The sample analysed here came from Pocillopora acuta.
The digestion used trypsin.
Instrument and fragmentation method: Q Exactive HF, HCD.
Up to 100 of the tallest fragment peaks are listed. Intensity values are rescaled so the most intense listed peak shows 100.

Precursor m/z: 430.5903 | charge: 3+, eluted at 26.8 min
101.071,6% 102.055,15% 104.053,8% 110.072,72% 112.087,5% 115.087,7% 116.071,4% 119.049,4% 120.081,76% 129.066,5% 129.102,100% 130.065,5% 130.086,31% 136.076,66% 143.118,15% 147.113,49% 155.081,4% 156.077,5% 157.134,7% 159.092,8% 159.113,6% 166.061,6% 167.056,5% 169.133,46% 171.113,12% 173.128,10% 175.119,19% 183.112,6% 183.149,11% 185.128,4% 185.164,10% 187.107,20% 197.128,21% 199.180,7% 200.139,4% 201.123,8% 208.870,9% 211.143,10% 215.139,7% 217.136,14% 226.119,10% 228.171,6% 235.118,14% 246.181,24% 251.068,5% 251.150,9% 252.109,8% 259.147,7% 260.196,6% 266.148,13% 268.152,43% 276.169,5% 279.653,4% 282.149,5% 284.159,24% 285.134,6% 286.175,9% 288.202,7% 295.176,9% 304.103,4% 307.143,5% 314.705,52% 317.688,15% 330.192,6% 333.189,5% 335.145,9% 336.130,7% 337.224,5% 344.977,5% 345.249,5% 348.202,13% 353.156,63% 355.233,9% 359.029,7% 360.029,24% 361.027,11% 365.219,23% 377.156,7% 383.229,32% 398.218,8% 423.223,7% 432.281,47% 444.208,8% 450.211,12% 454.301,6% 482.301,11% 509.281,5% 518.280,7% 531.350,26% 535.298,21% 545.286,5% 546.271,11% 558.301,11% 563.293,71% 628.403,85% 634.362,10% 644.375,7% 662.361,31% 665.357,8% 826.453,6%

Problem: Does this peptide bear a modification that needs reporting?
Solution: No reportable modification.

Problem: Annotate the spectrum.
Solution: {"y(1)": 147.11, "y(2)": 246.18, "y(3)": 345.25, "y(3)++": 173.13, "y(4)": 432.28, "y(5)": 531.35, "y(6)": 628.40, "y(6)++": 314.71, "b(3)": 353.16, "b(4)": 450.21, "b(5)": 563.29, "b(5)++": 282.15, "b(6)": 662.36, "y(1)-H2O": 129.10, "y(1)-NH3": 130.09, "y(2)-H2O": 228.17, "y(7)-H2O++": 355.23, "b(3)-H2O": 335.15, "b(3)-NH3": 336.13, "b(5)-H2O": 545.29, "b(5)-NH3": 546.27, "a(5)": 535.30, "a(6)": 634.36, "internal PVS-H2O": 266.15, "internal PVS": 284.16, "internal VSV": 286.18, "internal HPL": 348.20, "internal VPVS": 383.23, "H immonium": 110.07}

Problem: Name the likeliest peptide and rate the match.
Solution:
* TNHPLVPVSVVK (0.99)

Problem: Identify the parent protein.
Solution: Gelsolin-like domain-containing protein (PMEA_00025899, A0AAU9W0B7, Pocillopora meandrina), residues 332 to 343.

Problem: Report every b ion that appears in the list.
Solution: b3, b4, b5 and b6.